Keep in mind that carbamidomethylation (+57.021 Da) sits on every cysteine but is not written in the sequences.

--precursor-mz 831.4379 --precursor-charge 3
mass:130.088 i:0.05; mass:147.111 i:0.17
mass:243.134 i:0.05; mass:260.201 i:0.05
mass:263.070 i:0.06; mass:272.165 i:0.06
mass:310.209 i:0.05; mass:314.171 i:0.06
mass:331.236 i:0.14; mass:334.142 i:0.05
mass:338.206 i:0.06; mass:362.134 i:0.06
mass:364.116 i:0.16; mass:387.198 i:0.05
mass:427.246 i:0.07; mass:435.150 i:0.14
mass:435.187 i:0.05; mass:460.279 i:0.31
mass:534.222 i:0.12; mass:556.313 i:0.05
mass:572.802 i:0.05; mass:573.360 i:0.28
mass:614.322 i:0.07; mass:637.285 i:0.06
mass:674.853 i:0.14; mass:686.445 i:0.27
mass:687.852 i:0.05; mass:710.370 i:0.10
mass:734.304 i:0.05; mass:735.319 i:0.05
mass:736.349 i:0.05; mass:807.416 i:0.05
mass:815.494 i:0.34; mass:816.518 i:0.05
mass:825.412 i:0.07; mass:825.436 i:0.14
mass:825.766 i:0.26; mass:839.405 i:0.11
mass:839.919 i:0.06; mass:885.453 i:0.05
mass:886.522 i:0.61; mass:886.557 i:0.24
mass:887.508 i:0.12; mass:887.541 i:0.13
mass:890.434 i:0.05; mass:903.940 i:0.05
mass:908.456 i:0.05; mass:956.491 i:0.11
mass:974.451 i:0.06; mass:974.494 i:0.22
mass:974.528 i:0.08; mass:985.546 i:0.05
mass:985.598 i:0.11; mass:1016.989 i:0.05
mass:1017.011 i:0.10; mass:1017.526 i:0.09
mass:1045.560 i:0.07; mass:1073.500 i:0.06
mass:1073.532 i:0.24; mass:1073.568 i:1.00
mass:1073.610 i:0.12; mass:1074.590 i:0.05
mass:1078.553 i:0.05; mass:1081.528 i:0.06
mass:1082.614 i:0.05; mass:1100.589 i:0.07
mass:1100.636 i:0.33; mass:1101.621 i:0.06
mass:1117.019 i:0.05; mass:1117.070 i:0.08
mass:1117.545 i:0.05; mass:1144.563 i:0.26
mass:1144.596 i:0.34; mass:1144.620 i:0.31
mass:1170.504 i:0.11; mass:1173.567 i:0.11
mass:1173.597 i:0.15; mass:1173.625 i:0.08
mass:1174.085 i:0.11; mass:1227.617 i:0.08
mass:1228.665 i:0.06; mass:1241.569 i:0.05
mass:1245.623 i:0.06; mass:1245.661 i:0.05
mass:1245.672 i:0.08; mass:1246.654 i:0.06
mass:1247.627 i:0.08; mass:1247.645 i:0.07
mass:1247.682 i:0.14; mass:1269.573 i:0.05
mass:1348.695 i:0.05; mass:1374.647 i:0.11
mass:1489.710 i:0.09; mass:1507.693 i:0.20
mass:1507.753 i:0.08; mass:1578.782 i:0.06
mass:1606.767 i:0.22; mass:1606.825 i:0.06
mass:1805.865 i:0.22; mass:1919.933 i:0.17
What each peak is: 147.11 (y1), 260.20 (y2), 331.24 (y3), 460.28 (y4), 573.36 (y5), 686.45 (y6), 815.49 (y7), 886.52 (y8), 985.60 (y9), 1100.64 (y10), 1247.65 (y11), 1348.70 (y12), 674.85 (y12++), 710.37 (y13++), 338.21 (b3), 974.49 (b9), 1073.57 (b10), 1144.60 (b11), 572.80 (b11++), 1245.66 (b12), 1507.69 (b14), 1606.77 (b15), 839.41 (b16++), 903.94 (b17++), 1919.93 (b18), 1017.01 (b19++), 1081.53 (b20++), 1117.07 (b21++), 1173.60 (b22++), 130.09 (y1-NH3), 1082.61 (y10-H2O), 885.45 (b8-H2O), 956.49 (b9-H2O), 1227.62 (b12-H2O), 614.32 (b12-H2O++), 1374.65 (b13-H2O), 687.85 (b13-H2O++), 1489.71 (b14-H2O), 310.21 (a3), 1045.56 (a10), 1578.78 (a15), 825.44 (precursor-H2O+++), 825.77 (precursor-NH3+++), 1246.65 (precursor++), 243.13 (internal EL), 263.07 (internal M(ox)D), 314.17 (internal AEL), 362.13 (internal M(ox)DV), 364.12 (internal TM(ox)D)
Plausible peptides: {"(pyro)-QLLPTEHTAVATM(ox)DVAELIEAIK": 0.99}
Modified residues: cyclisation to pyroglutamate on the N-terminus and oxidation on M13; Elemental formula: C110H182N26O37S; Theoretical neutral mass: 2491.2880 Da; Precursor error: +1.6 ppm; Share of listed intensity explained: 62%; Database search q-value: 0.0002; Observed mass: 2491.292 Da; Residues the ladder does not order: Q1-L3, P4-A9

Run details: Recorded for this sample: organism: Mycobacterium bovis BCG; medium: Sauton medium; extract: SDS-PAGE gel band, in-gel trypsin digest. The proteins had been digested by trypsin. Instrument used: TripleTOF 5600.